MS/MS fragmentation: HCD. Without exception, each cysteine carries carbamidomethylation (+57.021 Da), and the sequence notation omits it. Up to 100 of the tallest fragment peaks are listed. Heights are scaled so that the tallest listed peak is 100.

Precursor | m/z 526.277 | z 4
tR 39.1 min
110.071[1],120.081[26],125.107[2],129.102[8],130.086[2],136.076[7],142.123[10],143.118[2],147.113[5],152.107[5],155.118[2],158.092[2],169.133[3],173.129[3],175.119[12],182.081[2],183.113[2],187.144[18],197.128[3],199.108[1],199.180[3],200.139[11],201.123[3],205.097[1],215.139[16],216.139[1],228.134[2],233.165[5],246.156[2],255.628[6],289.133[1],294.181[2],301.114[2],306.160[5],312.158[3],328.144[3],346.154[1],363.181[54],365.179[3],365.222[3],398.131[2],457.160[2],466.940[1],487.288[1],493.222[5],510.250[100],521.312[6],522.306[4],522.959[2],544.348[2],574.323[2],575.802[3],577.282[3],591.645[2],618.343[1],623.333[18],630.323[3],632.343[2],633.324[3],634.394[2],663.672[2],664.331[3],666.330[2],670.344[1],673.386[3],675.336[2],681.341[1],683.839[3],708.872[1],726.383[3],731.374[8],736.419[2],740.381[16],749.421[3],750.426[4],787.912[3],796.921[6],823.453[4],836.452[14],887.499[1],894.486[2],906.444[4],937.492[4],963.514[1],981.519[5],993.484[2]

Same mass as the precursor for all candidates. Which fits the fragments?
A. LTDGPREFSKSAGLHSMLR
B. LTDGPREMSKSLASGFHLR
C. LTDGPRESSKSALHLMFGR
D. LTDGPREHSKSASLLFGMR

D, peptide LTDGPREHSKSASLLFGMR. The counts of b and y ions that match are 4 for A, 4 for B, 9 for C and 18 for D.

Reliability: 0.99
Assigned peaks: imm. H (110.07); imm. F (120.08); y1-NH3 (158.09); internal SL-CO (173.13); y1 (175.12); internal SL-H2O (183.11); a2 (187.14); b2-H2O (197.13); internal SL (201.12); internal FG (205.10); b2 (215.14); y4²⁺ (255.63); y2-NH3 (289.13); y2 (306.16); b3-H2O (312.16); y3-NH3 (346.15); y3 (363.18); y4-NH3 (493.22); y4 (510.25); y16³⁺ (591.65); y5 (623.33); y18³⁺ (663.67); b13²⁺ (683.84); b14-H2O²⁺ (731.37); y6 (736.42); b14²⁺ (740.38); b15-H2O²⁺ (787.91); b15²⁺ (796.92); y7 (823.45); y8 (894.49); b8 (906.44); y9-H2O (963.51); y9 (981.52); b9 (993.48)